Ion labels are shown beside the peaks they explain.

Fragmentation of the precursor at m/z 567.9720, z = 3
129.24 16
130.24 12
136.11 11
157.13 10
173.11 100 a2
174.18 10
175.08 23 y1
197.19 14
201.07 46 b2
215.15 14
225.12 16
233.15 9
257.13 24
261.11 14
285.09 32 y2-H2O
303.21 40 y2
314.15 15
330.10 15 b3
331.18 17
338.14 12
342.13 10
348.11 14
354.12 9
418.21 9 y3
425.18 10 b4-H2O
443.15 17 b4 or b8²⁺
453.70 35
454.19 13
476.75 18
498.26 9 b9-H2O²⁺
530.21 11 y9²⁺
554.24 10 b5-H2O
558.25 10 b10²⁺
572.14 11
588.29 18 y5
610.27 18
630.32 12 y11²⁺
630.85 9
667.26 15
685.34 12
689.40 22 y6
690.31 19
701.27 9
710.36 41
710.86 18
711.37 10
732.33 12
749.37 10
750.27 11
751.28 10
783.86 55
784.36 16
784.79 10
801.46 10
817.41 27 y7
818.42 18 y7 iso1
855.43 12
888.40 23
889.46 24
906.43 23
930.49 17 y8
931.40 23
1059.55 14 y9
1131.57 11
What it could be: {"SIEIEAELQTAVDKR": "confident"}
Modifications: none
Elemental formula: C72H124N20O27
Theoretical neutral mass: 1700.8945 Da
Precursor mass error: -0.2 ppm
Matched intensity: 40%
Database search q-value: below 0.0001
Observed mass: 1700.894 Da
Stretches of unproven order: S1-I2, E5-A6, A11-V12

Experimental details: The sample is from Trichodesmium erythraeum IMS101. Proteins extracted, embedded in polyacrylamide tube gel, reduced, alkylated, trypsin digested, peptides extracted; label-free LC-MS/MS on Orbitrap Fusion. The sample: strain: IMS101. Enzyme used for proteolysis: trypsin. The spectra were recorded on Orbitrap Fusion. Fragment m/z values are accurate only to about 0.5.